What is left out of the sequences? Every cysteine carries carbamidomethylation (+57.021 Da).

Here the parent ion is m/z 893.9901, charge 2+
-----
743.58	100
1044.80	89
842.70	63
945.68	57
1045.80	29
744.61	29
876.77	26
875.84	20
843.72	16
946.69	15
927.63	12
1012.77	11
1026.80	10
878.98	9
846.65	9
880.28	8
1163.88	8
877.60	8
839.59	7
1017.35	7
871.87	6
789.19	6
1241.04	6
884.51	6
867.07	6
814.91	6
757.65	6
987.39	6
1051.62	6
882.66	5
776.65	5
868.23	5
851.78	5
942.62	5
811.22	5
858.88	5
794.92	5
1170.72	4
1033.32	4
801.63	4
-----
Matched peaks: 743.58 is y7; 744.61 is y7 isotope; 757.65 is b7-18; 842.70 is y8; 843.72 is y8 isotope; 846.65 is b8; 927.63 is b9-18; 945.68 is b9; 946.69 is b9 isotope; 1012.77 is y10; 1026.80 is b10-18; 1044.80 is b10; 1045.80 is b10 isotope
Top hit: EVQIFSAAVVPVGFNPI, 0.45
Measured neutral mass: 1785.966 Da

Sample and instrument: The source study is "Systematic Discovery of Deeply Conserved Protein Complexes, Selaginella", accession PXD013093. Sampled organism(s): Selaginella moellendorffii. Proteins were digested with trypsin. Analysis was carried out on Orbitrap Fusion Lumos. Expect fragment mass errors of up to 0.5 m/z.